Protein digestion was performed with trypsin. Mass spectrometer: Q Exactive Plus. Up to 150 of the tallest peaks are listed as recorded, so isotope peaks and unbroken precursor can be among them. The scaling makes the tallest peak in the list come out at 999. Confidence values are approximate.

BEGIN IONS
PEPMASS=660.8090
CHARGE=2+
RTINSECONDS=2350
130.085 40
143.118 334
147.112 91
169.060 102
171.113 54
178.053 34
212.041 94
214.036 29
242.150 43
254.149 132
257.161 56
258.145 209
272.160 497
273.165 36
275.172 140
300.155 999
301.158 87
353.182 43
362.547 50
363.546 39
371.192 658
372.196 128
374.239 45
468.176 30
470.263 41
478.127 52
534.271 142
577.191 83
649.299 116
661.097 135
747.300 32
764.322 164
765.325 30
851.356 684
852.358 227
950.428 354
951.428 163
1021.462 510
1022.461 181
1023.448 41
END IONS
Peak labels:
y_1-NH3: 130.085
int. GI-CO: 143.118
y_1: 147.112
b_2-H2O: 169.060
int. GI: 171.113
int. GIA: 242.150
y_2-H2O: 257.161
y_2-NH3: 258.145
a_3: 272.160
a_3 iso1: 273.165
y_2: 275.172
b_3: 300.155
b_3 iso1: 301.158
b_4-H2O: 353.182
b_4: 371.192
b_4 iso1: 372.196
y_3: 374.239
b_5: 470.263
int. SDDC[Carbamidomethyl]: 478.127
y_4: 534.271
y_5: 649.299
y_6-NH3: 747.300
y_6: 764.322
y_6 iso1: 765.325
y_7: 851.356
y_7 iso1: 852.358
y_8: 950.428
y_8 iso1: 951.428
y_9: 1021.462
y_9 iso1: 1022.461
First choice: [Acetyl]-SGIAVSDDC[Carbamidomethyl]VQK
How sure: 0.99
Could also be: -
Modifications: acetylation on the N-terminus and carbamidomethylation on C9
Theoretical neutral mass: 1319.6027 Da
Mass error: +0.5 ppm
Backbone bonds with an ion: 9 of 11
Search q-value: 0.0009
Order taken from the database: S1-I3